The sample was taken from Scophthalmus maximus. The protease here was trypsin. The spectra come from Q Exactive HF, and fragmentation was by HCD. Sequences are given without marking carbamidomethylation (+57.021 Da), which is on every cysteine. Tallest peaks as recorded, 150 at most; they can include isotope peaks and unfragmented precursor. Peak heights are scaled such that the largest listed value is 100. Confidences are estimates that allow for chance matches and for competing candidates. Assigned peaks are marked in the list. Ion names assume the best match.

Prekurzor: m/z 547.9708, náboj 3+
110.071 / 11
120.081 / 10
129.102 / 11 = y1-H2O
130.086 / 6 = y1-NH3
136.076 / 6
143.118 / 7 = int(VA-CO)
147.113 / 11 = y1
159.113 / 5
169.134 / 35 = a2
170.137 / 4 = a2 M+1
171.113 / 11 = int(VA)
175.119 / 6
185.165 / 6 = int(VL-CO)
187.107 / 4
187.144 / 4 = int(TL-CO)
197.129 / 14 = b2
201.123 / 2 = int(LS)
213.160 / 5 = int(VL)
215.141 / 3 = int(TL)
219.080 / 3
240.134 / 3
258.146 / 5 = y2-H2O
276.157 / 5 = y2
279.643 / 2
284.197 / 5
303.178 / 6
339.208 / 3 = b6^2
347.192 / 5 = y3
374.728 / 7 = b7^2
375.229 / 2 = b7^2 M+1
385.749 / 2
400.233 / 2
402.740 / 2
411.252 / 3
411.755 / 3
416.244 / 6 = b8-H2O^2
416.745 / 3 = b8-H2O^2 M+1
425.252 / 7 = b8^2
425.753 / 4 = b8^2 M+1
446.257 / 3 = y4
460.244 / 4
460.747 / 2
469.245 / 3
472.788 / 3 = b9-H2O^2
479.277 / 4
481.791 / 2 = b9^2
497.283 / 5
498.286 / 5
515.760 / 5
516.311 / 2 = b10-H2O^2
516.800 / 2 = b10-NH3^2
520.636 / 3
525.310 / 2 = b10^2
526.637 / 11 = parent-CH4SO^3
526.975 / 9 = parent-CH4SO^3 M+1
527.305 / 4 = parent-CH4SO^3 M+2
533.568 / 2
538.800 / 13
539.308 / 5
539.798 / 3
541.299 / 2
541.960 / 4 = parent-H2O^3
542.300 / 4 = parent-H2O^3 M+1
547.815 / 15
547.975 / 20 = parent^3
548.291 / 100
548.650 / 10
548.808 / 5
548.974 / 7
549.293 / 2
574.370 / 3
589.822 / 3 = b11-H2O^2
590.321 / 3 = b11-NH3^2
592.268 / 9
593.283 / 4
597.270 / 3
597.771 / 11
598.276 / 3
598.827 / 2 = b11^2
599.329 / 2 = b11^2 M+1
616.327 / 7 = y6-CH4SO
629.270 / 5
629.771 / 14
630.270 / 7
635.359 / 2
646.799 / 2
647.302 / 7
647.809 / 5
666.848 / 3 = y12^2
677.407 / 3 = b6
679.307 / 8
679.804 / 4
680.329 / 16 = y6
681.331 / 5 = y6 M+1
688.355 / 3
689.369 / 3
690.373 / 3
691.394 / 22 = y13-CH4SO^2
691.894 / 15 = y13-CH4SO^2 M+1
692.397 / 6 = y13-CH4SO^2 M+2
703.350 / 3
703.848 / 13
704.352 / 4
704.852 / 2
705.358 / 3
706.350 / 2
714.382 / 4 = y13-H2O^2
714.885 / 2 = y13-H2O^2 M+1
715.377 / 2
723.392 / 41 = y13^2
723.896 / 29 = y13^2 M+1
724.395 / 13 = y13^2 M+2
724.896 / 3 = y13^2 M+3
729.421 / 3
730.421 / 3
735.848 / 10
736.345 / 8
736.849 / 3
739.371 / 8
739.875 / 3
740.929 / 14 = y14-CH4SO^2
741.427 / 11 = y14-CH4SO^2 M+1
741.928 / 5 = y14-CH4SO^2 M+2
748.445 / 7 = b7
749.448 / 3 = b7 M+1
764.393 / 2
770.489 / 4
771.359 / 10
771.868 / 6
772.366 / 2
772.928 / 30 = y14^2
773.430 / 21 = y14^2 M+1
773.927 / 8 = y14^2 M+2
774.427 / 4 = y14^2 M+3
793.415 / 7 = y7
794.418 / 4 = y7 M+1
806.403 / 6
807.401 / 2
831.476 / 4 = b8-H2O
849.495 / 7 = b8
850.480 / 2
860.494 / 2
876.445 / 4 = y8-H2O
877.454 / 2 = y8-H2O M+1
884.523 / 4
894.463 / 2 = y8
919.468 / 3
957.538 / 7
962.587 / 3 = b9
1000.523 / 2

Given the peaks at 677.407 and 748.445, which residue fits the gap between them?
The residue matching the gap of 71.038 is alanine (A), residue mass 71.037.

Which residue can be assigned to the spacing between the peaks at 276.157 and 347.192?
Delta = 71.035; match: alanine (A) (residue mass 71.037).

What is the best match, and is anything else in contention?
PVLRPNATLSM(ox)VAEK
How sure: 99%

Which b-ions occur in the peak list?
b2, b6, b7, b8, b9, b10 and b11.

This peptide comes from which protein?
FinTRIM family, member 82 (ftr82, A0A2U9B937), residues 64 to 78 (shared; other genes: 1).

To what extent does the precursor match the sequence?
Referenced to the computed m/z of 547.9713, the error is -0.9 ppm.

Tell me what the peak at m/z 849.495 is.
m/z 849.495, ion b8, the first 8 residues (PVLRPNAT), charge 1+.